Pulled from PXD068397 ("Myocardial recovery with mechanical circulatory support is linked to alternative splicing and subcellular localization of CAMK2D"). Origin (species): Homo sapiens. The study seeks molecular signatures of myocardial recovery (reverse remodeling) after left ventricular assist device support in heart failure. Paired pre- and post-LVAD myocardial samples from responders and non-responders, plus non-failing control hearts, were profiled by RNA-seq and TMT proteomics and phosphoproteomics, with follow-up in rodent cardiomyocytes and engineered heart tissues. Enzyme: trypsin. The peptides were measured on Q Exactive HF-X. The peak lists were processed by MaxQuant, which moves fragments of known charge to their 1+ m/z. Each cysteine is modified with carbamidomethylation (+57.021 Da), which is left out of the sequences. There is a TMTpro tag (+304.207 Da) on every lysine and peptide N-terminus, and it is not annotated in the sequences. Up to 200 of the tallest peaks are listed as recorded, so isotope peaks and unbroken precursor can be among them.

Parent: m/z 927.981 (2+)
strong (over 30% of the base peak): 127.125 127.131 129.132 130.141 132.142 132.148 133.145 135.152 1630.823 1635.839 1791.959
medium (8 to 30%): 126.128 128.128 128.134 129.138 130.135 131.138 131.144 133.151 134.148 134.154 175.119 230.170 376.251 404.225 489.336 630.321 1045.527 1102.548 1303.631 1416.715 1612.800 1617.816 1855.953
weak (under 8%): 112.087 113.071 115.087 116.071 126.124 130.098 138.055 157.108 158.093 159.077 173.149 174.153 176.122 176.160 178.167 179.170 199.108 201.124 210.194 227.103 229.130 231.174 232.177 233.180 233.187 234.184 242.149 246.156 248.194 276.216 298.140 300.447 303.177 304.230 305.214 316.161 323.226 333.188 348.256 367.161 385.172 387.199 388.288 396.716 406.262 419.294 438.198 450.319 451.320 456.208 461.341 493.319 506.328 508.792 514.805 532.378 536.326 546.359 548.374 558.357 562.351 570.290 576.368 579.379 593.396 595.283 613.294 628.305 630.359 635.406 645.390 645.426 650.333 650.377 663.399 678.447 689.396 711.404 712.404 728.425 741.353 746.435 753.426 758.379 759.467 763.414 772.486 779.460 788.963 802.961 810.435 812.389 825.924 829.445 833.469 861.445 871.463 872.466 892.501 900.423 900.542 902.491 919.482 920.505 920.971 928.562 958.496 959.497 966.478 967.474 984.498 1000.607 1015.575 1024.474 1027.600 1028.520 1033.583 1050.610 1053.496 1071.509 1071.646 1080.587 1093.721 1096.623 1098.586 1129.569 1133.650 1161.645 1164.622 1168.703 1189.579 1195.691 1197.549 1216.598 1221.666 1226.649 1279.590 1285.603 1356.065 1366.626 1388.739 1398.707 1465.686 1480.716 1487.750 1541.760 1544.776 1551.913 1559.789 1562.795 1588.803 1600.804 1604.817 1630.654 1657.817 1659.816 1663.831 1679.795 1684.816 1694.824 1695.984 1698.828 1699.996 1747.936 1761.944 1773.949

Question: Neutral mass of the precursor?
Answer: Take the m/z, subtract 1.00728, multiply what remains by 2, and you get 1853.947 Da.

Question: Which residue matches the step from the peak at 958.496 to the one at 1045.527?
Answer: A residue mass of 87.032, that of serine (S), matches the observed gap of 87.031.

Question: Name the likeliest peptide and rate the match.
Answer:
* ALSSM[Oxidation]SSLQPEASAR: very high

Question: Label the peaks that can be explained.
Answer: 112.087 = imm(R-NH3); 126.124 = reporter; 126.128 = reporter; 127.125 = reporter; 127.131 = reporter; 128.128 = reporter; 128.134 = reporter; 129.132 = reporter; 129.138 = reporter; 130.135 = reporter; 130.141 = reporter; 131.138 = reporter; 131.144 = reporter; 132.142 = reporter; 132.148 = reporter; 133.145 = reporter; 133.151 = reporter; 134.148 = reporter; 134.154 = reporter; 135.152 = reporter; 157.108 = y1-H2O; 158.093 = y1-NH3; 175.119 = y1; 176.122 = y1 M+1; 229.130 = y2-NH3; 246.156 = y2; 298.140 = int PEA; 305.214 = intact tag; 316.161 = y3-NH3; 333.188 = y3; 348.256 = a1; 376.251 = b1; 385.172 = int PEAS; 387.199 = y4-NH3; 404.225 = y4; 456.208 = int PEASA; 461.341 = a2; 489.336 = b2; 548.374 = a3; 558.357 = b3-H2O; 576.368 = b3; 613.294 = y6-NH3; 630.321 = y6; 635.406 = a4; 645.390 = b4-H2O; 663.399 = b4; 741.353 = y7-NH3; 746.435 = b5-CH4SO; 758.379 = y7; 810.435 = b5; 833.469 = b6-CH4SO; 871.463 = y8; 920.505 = b7-CH4SO; 958.496 = y9; 984.498 = b7; 1033.583 = b8-CH4SO; 1045.527 = y10; 1161.645 = b9-CH4SO; 1279.590 = y12; 1366.626 = y13; 1663.831 = b14-NH3